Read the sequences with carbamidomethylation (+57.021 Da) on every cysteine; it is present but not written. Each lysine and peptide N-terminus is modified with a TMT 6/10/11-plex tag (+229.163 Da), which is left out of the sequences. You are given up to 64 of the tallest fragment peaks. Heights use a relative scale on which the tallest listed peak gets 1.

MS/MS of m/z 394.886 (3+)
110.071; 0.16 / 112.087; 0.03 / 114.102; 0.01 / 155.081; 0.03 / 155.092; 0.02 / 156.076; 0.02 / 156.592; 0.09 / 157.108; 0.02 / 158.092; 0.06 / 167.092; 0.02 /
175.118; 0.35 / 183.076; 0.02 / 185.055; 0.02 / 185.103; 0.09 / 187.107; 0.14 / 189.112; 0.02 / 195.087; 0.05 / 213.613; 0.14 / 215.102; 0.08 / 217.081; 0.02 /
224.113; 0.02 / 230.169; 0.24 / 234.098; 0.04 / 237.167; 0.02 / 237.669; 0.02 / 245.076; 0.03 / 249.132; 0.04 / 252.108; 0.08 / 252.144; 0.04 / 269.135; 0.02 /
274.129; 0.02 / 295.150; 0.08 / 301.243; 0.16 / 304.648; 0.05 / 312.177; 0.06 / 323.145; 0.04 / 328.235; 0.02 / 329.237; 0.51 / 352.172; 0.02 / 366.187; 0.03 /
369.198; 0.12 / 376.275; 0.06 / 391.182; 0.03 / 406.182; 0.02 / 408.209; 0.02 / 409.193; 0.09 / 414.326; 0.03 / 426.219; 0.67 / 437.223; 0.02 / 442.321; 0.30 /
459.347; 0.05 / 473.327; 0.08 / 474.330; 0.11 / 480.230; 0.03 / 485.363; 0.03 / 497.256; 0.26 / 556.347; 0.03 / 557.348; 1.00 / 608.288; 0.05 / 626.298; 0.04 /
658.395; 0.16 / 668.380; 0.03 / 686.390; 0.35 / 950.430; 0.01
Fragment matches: y1 175.118; y2 312.177; y2(2+) 156.592; y3 369.198; y3(2+) 185.103; y4 426.219; y4(2+) 213.613; y5 497.256; y5(2+) 249.132; y6 626.298; b1 329.237; b2 442.321; b3 557.348; b4 686.390; y1-H2O 157.108; y1-NH3 158.092; y2-NH3 295.150; y3-NH3 352.172; y4-H2O 408.209; y4-NH3 409.193; y5-NH3 480.230; y6-H2O 608.288; y6-H2O(2+) 304.648; b4-H2O 668.380; a1 301.243; a2 414.326; a4 658.395; GH-CO internal 167.092; GH internal 195.087; DE-CO internal 217.081; DE internal 245.076; GGH internal 252.108; AGGH internal 323.145; immonium H 110.071; immonium R-NH3 112.087; cleaved tag 230.169
Top hit: VLDEAGGHR, 99%
Chemical formula: C47[13C]4H84N15[15N]O16; Share of listed intensity explained: 84%; Bond coverage: 8 of 8; Species: Chlamydomonas reinhardtii; Neutral mass: 1181.636 Da; Residues whose order the peaks leave open: none

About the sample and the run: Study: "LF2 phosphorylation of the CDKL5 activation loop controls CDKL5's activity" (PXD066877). Species: Chlamydomonas reinhardtii. Recorded for this sample: method: TMT 6-plex, Q Exactive Plus. Proteolysis: trypsin. Method used for fragmentation: HCD.